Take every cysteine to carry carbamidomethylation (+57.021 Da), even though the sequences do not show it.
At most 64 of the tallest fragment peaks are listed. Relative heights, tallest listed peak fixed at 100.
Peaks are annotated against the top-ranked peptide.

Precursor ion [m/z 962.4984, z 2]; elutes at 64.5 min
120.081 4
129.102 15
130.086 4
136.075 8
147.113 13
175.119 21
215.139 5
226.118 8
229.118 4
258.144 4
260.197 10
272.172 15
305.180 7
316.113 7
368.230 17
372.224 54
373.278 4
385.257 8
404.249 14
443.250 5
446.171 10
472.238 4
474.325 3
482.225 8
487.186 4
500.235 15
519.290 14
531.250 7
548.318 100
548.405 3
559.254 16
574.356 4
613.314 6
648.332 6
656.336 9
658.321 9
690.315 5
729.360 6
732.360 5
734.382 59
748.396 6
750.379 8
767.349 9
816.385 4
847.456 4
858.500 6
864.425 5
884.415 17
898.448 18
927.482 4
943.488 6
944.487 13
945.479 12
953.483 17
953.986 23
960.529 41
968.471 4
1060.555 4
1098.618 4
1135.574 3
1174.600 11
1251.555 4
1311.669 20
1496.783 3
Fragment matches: y1-H2O (129.102), y1-NH3 (130.086), y1 (147.113), y2 (260.197), b3 (316.113), y3 (373.278), a5 (472.238), y4 (474.325), b5-H2O (482.225), b5 (500.235), b6 (613.314), y12^2 (656.336), b13^2 (690.315), b7-H2O (732.360), y14^2 (748.396), b7 (750.379), b15-H2O^2 (767.349), y8 (858.500), b8 (864.425), parent-H2O^2 (953.483), parent-NH3^2 (953.986), y10 (1060.555), y11 (1174.600), b12 (1251.555), y12 (1311.669)
Sequences that fit: {"EGEIAIHNSDGQQATILK": "high, 99%"}
Molecular formula: C81H134N24O30
Precursor error: +6.5 ppm
Intensity explained: 29%
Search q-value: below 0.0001
From protein: E3 ubiquitin-protein ligase HECTD1 (HECTD1, Q9ULT8)
Position in protein: 765-782
Measured neutral mass: 1922.982 Da

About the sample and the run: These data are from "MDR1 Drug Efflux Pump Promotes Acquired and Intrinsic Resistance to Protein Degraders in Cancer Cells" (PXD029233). Taxonomy: Homo sapiens. Recorded for this sample: strain: SUM159; material: cancer cells; resistance: MZ1-resistant; extract: total proteome. Proteolysis was carried out with trypsin. Tandem mass spectra were obtained by HCD.